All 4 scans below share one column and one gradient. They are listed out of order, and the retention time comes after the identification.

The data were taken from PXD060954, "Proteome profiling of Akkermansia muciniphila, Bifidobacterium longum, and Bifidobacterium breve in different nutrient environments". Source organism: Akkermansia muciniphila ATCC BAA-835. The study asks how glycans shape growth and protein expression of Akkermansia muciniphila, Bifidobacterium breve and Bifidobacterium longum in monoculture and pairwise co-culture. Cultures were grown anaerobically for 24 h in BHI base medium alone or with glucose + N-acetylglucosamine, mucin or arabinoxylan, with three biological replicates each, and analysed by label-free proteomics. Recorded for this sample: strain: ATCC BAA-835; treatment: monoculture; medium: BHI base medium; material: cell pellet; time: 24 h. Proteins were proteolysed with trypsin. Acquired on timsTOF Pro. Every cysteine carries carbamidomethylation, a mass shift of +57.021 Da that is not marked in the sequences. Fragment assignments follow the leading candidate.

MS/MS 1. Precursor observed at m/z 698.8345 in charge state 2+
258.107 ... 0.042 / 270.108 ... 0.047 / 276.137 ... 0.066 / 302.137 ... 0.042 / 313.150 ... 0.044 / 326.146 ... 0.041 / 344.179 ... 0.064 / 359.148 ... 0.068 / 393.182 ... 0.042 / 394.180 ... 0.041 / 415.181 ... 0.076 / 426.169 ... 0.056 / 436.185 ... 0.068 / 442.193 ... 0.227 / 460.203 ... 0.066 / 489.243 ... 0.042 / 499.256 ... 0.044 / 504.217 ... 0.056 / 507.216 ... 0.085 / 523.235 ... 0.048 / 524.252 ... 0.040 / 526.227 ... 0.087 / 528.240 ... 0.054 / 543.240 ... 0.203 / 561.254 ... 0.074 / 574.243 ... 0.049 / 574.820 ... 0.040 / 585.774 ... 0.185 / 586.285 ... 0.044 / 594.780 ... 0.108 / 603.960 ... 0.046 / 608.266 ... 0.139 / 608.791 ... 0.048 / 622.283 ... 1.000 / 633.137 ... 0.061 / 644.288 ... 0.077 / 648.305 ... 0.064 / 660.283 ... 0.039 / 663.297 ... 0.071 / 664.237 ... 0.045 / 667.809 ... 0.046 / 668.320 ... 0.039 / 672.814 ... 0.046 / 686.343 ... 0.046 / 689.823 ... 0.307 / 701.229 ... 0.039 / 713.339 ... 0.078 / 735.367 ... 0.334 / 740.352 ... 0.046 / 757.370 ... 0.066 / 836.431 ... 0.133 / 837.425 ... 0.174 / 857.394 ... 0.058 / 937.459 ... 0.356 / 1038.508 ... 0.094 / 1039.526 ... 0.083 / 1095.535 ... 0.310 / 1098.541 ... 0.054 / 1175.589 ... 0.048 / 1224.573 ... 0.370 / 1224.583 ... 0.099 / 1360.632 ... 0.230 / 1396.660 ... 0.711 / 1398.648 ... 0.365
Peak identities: int(AEG) 258.107 | b3 302.137 | y3 393.182 | b5-H2O 442.193 | b5 460.203 | y4-NH3 504.217 | b6-H2O 543.240 | b6 561.254 | y5 622.283 | b7-H2O 644.288 | y12^2+ 648.305 | p-H2O^2+ 689.823 | y6 735.367 | b8-H2O 757.370 | y7 836.431 | y8 937.459 | y9 1038.508 | y10 1095.535 | y11 1224.573 | p 1396.660
Sequences that fit:
  TAEGTTTITQDMK, 0.99
Elution time: 11.5 minutes

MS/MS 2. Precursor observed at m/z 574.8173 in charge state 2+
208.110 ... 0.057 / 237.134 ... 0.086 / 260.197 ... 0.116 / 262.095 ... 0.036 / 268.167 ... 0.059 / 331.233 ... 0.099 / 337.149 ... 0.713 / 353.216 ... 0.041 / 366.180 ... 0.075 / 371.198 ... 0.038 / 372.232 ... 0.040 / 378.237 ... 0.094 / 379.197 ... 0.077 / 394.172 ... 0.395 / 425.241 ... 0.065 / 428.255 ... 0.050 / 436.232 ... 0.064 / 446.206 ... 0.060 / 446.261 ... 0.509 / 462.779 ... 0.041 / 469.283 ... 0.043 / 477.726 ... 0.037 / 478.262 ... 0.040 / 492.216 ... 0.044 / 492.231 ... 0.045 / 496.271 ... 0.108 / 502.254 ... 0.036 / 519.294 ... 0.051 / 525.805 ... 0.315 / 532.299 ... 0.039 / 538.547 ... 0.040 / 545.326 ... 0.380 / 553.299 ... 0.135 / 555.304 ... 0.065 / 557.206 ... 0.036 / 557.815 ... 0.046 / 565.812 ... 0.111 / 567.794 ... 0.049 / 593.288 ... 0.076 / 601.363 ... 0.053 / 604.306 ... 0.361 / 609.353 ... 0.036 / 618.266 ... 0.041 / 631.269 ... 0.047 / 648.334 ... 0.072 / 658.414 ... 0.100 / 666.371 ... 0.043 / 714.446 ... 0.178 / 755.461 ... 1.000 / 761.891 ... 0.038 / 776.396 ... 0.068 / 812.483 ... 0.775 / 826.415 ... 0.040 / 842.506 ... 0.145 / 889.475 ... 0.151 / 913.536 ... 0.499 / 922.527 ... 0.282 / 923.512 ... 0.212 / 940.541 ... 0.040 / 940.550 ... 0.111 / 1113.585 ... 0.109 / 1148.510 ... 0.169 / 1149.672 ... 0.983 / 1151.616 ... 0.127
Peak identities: y2 260.197 | int(GPL) 268.167 | y3 331.233 | b3 337.149 | y7^2+ 378.237 | b4 394.172 | int(PLVD) 425.241 | y4-H2O 428.255 | y4 446.261 | y10^2+ 519.294 | y5 545.326 | p-H2O^2+ 565.812 | b6 604.306 | y6 658.414 | y7 755.461 | y8 812.483 | y9-H2O 922.527 | y9-NH3 923.512 | y9 940.550
Sequences that fit:
  (pyro)-EPQGPLVDAIK, 0.90
Elution time: 16.1 minutes

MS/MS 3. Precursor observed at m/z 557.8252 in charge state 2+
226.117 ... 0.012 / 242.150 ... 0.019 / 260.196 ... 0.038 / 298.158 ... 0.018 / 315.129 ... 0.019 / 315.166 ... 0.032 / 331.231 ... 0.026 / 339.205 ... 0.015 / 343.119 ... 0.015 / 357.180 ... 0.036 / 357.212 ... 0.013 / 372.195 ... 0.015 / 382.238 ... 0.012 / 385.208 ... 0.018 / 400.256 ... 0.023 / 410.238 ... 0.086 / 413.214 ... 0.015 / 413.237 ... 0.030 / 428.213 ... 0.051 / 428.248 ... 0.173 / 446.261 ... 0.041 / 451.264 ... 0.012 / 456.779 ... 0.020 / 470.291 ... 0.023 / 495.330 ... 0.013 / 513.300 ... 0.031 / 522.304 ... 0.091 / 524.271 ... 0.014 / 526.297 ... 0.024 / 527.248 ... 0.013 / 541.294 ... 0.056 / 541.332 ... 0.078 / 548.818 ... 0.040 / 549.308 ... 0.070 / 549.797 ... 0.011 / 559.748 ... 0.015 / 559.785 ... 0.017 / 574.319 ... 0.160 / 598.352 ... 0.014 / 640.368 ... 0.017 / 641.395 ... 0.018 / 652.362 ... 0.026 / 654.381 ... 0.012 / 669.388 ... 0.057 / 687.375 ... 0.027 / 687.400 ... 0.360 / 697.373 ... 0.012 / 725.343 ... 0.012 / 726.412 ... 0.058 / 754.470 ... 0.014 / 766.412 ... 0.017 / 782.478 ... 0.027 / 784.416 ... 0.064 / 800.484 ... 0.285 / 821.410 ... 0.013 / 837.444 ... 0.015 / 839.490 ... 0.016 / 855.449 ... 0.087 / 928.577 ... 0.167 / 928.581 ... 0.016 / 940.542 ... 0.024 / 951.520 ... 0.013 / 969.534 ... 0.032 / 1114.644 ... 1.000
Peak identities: int(LQ) 242.150 | y2 260.196 | int(QDA) 315.129 | b3 315.166 | y3 331.231 | int(DKL) 357.212 | a4 400.256 | b4-H2O 410.238 | int(LQDA) 428.213 | b4 428.248 | y4 446.261 | int(DKLL) 470.291 | y9-H2O^2+ 513.300 | y9^2+ 522.304 | b5 541.332 | p-H2O^2+ 548.818 | p-NH3^2+ 549.308 | y5 574.319 | a6 641.395 | b6-NH3 652.362 | b6 669.388 | y6 687.400 | b7-H2O 766.412 | y7-H2O 782.478 | b7 784.416 | y7 800.484 | b8-H2O 837.444 | b8 855.449 | y8 928.581 | b9-NH3 951.520 | p 1114.644
Sequences that fit:
  ADKLLQDAIK, 0.99
Elution time: 17.8 minutes

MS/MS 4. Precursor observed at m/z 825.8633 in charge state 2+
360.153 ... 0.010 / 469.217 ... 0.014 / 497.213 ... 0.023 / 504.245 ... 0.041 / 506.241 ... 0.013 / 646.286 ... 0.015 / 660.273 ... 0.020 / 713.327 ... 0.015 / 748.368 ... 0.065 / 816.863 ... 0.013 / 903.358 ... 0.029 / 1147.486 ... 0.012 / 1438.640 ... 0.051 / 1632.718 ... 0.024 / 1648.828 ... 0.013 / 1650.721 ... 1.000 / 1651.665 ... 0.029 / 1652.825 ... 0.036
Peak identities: b3 360.153 | a4 469.217 | b4 497.213 | y4 504.245 | y10^2+ 646.286 | b5 660.273 | y6 748.368 | p-H2O^2+ 816.863 | b7 903.358 | b9 1147.486 | y11 1438.640 | p 1650.721
Sequences that fit:
  PDFHYQDPFPMEK, 0.99
Elution time: 17.6 minutes